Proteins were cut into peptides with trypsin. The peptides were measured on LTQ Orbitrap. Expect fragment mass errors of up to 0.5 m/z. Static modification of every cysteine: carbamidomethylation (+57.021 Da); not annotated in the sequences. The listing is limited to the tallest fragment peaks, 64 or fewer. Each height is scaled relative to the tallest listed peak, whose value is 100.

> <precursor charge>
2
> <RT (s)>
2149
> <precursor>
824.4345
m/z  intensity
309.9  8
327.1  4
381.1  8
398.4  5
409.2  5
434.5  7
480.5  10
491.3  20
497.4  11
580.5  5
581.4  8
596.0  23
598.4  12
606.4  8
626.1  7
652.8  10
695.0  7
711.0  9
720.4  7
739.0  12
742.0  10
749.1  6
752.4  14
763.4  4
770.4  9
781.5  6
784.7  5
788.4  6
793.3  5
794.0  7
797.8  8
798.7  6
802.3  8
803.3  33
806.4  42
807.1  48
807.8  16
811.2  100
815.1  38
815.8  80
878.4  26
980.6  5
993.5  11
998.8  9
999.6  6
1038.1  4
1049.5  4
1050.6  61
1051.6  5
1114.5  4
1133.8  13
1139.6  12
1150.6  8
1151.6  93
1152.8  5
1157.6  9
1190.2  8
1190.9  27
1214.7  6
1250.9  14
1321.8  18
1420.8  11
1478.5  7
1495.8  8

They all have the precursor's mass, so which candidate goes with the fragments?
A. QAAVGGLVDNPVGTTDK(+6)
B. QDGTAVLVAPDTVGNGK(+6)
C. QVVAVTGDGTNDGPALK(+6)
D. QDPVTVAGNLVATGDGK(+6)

C - QVVAVTGDGTNDGPALK(+6). In terms of matched b and y ions, the counts are 4 for A, 6 for B, 21 for C and 2 for D.

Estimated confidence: almost certain, 99%
Annotated peaks: 327.1: b3, 398.4: b4, 434.5: y4, 480.5: b5-NH3, 491.3: y5, 497.4: b5, 580.5: b6-H2O, 581.4: b6-NH3, 598.4: b6, 606.4: y6, 626.1: y13²⁺, 711.0: y15²⁺, 720.4: y7, 752.4: b8-H2O, 770.4: b8, 815.8: precursor-H2O²⁺, 878.4: y9, 993.5: y10, 1050.6: y11, 1051.6: y11 isotope, 1139.6: b12-H2O, 1151.6: y12, 1152.8: y12 isotope, 1157.6: b12, 1214.7: b13, 1250.9: y13, 1321.8: y14, 1420.8: y15, 1495.8: b16